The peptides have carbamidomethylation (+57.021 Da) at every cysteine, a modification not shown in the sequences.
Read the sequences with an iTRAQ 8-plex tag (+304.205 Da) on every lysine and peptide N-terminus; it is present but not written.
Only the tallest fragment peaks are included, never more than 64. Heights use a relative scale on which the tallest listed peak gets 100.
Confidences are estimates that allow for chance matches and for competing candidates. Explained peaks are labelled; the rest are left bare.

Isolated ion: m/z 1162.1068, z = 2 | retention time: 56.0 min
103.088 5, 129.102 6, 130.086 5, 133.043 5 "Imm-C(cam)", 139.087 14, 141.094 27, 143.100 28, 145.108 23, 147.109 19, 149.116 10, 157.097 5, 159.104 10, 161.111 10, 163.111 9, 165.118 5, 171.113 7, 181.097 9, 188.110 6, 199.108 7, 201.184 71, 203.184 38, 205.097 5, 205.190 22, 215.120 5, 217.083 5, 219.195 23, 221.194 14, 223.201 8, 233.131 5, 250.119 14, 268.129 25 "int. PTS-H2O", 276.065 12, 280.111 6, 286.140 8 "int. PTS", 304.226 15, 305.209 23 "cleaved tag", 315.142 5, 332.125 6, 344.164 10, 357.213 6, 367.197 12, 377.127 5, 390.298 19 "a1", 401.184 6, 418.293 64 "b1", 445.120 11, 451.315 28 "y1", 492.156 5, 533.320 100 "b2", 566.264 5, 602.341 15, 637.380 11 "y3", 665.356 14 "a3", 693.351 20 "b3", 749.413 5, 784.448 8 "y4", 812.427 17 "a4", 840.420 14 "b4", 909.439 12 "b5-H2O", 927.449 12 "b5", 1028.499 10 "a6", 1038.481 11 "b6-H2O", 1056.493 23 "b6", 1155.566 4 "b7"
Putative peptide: IDCFSEVPTSVFGEK (confidence 99%)
PTMs: only the fixed ones
Theoretical neutral mass: 2322.2027 Da
Error: -1.6 ppm
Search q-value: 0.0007
Protein match: Nucleolar protein 56 (Nop56, F7FCF9)
Protein positions: 382-396
Neutral mass: 2322.199 Da
Residues whose order the peaks leave open: P8-V11, G13-E14

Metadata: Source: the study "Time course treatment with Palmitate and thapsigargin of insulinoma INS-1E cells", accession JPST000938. Sample: Rattus rattus. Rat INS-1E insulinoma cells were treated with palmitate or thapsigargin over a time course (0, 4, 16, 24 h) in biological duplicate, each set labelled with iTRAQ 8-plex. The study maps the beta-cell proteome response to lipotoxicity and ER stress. Sample conditions: material: INS-1E insulinoma cells; strain: INS-1E. The protease used was trypsin. Acquisition: HCD on LTQ Orbitrap Velos.